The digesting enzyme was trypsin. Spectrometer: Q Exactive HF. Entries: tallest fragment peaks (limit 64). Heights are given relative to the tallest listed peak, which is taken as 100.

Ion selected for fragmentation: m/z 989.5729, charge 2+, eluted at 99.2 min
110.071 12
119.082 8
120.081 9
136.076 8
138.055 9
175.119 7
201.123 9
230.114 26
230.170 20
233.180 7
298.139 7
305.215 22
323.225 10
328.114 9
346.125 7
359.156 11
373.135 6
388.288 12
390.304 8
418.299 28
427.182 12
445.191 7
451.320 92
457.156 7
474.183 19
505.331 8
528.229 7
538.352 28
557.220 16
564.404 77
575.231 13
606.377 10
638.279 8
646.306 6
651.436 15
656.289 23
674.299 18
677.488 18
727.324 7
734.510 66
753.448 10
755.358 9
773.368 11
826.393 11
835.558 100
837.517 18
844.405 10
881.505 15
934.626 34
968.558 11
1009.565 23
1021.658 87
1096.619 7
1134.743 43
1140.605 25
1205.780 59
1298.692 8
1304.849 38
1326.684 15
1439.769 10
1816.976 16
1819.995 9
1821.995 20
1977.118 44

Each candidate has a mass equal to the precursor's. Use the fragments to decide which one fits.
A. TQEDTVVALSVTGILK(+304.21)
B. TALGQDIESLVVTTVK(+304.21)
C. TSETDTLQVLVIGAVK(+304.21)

Answer: A
The b and y ions that match come to 17 for A, 2 for B and 1 for C.

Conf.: very high, 99%
Assigned peaks: int TV = 201.123 | b_2 = 230.114 | tag ion = 305.215 | int EDT-H2O = 328.114 | int EDT = 346.125 | b_3 = 359.156 | int QED = 373.135 | int EDTV = 445.191 | y_1 = 451.320 | b_4-NH3 = 457.156 | b_4 = 474.183 | b_5-H2O = 557.220 | y_2 = 564.404 | b_5 = 575.231 | a_6 = 646.306 | b_6-H2O = 656.289 | b_6 = 674.299 | y_3 = 677.488 | y_4 = 734.510 | b_7-H2O = 755.358 | b_7 = 773.368 | b_8-H2O = 826.393 | y_5 = 835.558 | b_8 = 844.405 | y_6 = 934.626 | y_7 = 1021.658 | y_8 = 1134.743 | y_9 = 1205.780 | y_10 = 1304.849